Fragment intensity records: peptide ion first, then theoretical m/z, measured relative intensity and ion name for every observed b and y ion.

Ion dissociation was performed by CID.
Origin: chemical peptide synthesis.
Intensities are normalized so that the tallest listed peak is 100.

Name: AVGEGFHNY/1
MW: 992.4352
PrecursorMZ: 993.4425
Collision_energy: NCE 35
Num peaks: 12
296.124 2 y2
357.177 1 b4
414.198 1 b5
433.183 41 y3
561.267 3 b6
580.251 7 y4
637.273 36 y5
698.326 93 b7
766.315 9 y6
812.369 100 b8
823.337 93 y7
922.405 6 y8

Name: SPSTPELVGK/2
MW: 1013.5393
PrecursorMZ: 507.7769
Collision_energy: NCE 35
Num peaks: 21
147.113 1 y1
185.092 20 b2
204.134 10 y2
272.124 3 b3
273.168 1 y5²⁺
303.203 5 y3
321.695 22 y6²⁺
372.219 1 y7²⁺
373.172 13 b4
416.287 6 y4
464.261 41 y9²⁺
470.225 1 b5
545.329 2 y5
599.267 2 b6
642.382 100 y6
712.351 2 b7
743.430 19 y7
811.420 14 b8
830.462 51 y8
868.441 1 b9
927.515 1 y9

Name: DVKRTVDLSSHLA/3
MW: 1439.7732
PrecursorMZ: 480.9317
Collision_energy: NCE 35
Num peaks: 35
172.102 1 b3²⁺
203.139 8 y2
214.119 1 y4²⁺
215.103 3 b2
250.153 1 b4²⁺
300.677 2 b5²⁺
314.177 1 y6²⁺
340.198 2 y3
343.198 2 b3
350.211 9 b6²⁺
407.725 26 b7²⁺
421.224 2 y8²⁺
427.230 15 y4
464.267 8 b8²⁺
471.748 55 y9²⁺
499.299 5 b4
507.783 2 b9²⁺
514.262 9 y5
549.799 5 y10²⁺
551.299 4 b10²⁺
600.346 4 b5
613.846 26 y11²⁺
619.828 100 b11²⁺
627.346 14 y6
663.380 4 y12²⁺
676.370 9 b12²⁺
699.415 3 b6
742.373 7 y7
814.442 2 b7
841.441 1 y8
927.526 1 b8
942.489 1 y9
1014.558 1 b9
1098.590 1 y10
1101.590 1 b10